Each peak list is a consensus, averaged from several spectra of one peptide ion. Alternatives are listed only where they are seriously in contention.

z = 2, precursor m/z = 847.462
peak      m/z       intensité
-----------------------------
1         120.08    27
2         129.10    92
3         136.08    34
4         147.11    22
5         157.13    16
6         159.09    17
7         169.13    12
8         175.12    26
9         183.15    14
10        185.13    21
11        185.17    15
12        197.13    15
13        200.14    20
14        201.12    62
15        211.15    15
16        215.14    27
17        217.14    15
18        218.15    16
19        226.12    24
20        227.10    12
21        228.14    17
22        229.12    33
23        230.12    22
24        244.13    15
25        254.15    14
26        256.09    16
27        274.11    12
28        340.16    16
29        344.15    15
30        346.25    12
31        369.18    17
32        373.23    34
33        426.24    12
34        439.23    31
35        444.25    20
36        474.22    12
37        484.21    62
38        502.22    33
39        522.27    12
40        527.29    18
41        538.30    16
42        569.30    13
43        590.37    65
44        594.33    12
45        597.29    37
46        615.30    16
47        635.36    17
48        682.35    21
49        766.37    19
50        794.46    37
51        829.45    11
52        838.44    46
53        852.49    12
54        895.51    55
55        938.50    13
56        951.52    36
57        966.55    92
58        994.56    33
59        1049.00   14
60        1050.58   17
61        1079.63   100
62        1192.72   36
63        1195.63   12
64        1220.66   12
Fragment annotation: 120.08 is immonium F, 129.10 is y1-H2O, 147.11 is y1, 157.13 is internal LA-CO, 185.13 is internal LA, 197.13 is internal TI-H2O, 200.14 is y2-H2O, 201.12 is a2, 215.14 is internal TI, 218.15 is y2, 229.12 is b2, 230.12 is internal ATG, 256.09 is internal DGT-H2O, 274.11 is internal DGT, 344.15 is b3, 346.25 is y3, 373.23 is internal PFK, 474.22 is a5, 484.21 is b5-H2O, 502.22 is b5, 590.37 is y5, 597.29 is b6-H2O, 615.30 is b6, 794.46 is y7, 895.51 is y8, 966.55 is y9, 1079.63 is y10, 1192.72 is y11
Potential peptides: {"DLDGTILATGFPFKAK": "99%"}
Modifications: none; Chemical formula: C79H124N18O23; Calculated mass: 1692.9087 Da; Backbone bonds with an ion: 11 of 15; Protein's organism: Escherichia coli

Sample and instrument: The biological material was derived from Escherichia coli. The experiment used HCD for fragmentation.